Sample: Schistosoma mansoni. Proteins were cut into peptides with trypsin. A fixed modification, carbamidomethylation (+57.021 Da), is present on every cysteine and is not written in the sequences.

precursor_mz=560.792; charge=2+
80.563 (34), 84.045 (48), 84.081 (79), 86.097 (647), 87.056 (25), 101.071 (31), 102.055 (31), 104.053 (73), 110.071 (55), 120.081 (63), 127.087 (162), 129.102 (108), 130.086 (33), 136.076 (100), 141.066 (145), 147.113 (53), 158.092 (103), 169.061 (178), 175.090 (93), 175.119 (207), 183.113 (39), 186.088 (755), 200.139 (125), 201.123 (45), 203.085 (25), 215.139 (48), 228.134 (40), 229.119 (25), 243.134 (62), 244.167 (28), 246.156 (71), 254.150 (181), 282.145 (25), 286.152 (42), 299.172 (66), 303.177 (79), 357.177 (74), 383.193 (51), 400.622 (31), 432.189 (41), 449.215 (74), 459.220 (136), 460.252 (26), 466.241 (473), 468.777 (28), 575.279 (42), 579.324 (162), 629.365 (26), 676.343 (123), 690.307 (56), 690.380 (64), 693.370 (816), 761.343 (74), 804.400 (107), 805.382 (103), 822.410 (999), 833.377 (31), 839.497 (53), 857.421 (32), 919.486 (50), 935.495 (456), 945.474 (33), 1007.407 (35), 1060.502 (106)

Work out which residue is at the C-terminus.
Arginine (R)

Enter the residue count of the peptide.
The peptide is 9 residues long.

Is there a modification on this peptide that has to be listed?
The answer is no.

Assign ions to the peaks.
y6 (822.410) | y5 (693.370) | b2 (186.088) | immonium L/I (86.097) | y3 (466.241) | y7 (935.495) | y1 (175.119) | b2-NH3 (169.061) | y4 (579.324) | internal NI-CO (200.139) | y5-NH3 (676.343) | y6-H2O (804.400) | a2 (158.092) | y6-NH3 (805.382) | immonium Y (136.076) | y2 (303.177) | internal NIE (357.177) | y3-NH3 (449.215) | b3 (299.172) | internal IE (243.134) | immonium E-H2O (84.045) | internal IE-CO (215.139) | y2-NH3 (286.152) | internal NI (228.134) | immonium E (102.055) | immonium Q (101.071) | immonium N (87.056) | b3-NH3 (282.145)

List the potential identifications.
{"ANIENIYQR": "99%"}
Likely co-fragmented peptide: LDMADDVDAR (2+), giving b2 (229.119) | y2 (246.156) | y4 (460.252) | y5 (575.279) | y6 (690.307) | y7 (761.343) | y9 (1007.407)